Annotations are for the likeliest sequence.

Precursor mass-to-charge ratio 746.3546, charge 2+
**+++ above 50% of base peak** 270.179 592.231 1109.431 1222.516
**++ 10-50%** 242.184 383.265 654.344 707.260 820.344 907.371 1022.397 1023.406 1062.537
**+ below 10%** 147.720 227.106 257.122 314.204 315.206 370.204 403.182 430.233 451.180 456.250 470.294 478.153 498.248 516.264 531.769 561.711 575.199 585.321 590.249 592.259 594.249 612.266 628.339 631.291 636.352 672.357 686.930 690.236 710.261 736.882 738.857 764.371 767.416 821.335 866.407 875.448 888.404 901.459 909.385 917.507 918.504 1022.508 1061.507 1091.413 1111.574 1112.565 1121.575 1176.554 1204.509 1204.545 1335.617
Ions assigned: y4 592.23; y5 +D 707.26; y6 +L 820.34; y7 +S 907.37; y8 +D 1022.40; y9 +S 1109.43; y10 +I 1222.52; y11 +L 1335.62; b2 +(+57.02)-VL 270.18; b3 +I 383.27; b4 +S 470.29; b5 +D 585.32; b6 +S 672.36; y3-NH3 478.15; y4-NH3 575.20; y5-NH3 690.24; y9-H2O 1091.41; y10-H2O 1204.51; b6-H2O 654.34; b7-H2O 767.42; a2 242.18; LIS internal 314.20; ISDS internal 403.18; y8 M+1 1023.41
Hits: {"(+57.02)-VLISDSLDPC(+57.02)C(+57.02)R": "85%", "none of these": "15%"}
Chemical formula: C60H102N18O22S2 | Bonds covered: 8 of 11 | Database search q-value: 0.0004 | Species: Homo sapiens | Precursor neutral mass: 1490.695 Da | Order not shown by the fragments: P9-R12

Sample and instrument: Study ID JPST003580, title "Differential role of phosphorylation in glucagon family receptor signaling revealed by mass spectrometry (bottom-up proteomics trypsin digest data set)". Species sampled: Homo sapiens. Recorded for this sample: strain: FreeStyle 293-F; material: cells; treatment: vehicle (DMSO); time: 10 min. Digestion protease: trypsin.